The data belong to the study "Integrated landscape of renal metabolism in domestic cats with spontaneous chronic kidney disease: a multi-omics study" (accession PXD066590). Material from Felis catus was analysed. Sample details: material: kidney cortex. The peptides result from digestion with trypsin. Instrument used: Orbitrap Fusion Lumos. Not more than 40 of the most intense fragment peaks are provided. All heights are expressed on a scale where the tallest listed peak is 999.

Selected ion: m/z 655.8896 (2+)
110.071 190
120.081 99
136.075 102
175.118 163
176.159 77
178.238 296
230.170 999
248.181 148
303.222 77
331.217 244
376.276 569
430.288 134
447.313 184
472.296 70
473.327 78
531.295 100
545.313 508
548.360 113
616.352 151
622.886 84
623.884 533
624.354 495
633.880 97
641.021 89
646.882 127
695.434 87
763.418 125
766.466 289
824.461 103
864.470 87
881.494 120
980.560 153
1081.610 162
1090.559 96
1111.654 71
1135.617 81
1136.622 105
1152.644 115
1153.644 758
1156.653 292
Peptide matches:
1. (tmt)-TVDAFTAK(tmt)	very high
Formula: C54[13C]8H101N11[15N]2O17
Monoisotopic mass: 1309.7647 Da
Error: -0.1 ppm
Matched intensity: 49%
Backbone bonds with an ion: 7 of 7
Protein: Phenazine biosynthesis like protein domain containing (PBLD, A0ABI7ZBV2)
Residues: 7-14
Measured neutral mass: 1309.765 Da
Peptide ends: one end was not made by the enzyme
Fragment matches:
120.08  Imm-F
230.17  whole tag
303.22  a1
331.22  b1
376.28  y1
430.29  b2
447.31  y2
545.31  b3
548.36  y3
616.35  b4
646.88  precursor-H2O++
695.43  y4
763.42  b5
766.47  y5
864.47  b6
881.49  y6
980.56  y7